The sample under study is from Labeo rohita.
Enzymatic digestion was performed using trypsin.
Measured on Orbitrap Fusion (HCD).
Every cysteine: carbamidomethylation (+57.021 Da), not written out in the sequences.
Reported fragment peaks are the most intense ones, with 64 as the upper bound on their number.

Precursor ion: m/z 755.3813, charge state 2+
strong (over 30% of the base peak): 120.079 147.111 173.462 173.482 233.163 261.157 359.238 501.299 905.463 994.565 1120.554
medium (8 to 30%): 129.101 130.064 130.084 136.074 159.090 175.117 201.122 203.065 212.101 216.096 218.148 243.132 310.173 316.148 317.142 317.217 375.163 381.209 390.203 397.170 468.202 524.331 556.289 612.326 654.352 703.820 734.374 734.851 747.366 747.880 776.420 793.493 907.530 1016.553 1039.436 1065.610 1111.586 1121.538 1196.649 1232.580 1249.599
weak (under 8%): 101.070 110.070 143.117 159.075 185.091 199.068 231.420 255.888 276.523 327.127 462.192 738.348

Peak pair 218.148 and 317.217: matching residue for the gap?
The gap is 99.069, which matches valine (V), residue mass 99.068.

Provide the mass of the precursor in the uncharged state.
It comes to 1508.748 Da, via (m/z − 1.00728) × 2.

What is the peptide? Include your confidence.
FLESQEFQPSVAK
Match probability: 99%

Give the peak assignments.
imm. Q (101.070), imm. F (120.079), y(1)-H2O (129.101), y(1)-NH3 (130.084), y(1) (147.111), int(PS) (185.091), y(2)-NH3 (201.122), int(SQ) (216.096), y(2) (218.148), a(2) (233.163), int(LE) (243.132), b(2) (261.157), y(3) (317.217), b(3) (390.203), y(5) (501.299), y(6)-NH3 (612.326), y(7) (776.420), y(8) (905.463), y(10) (1120.554), y(11)-NH3 (1232.580), y(11) (1249.599)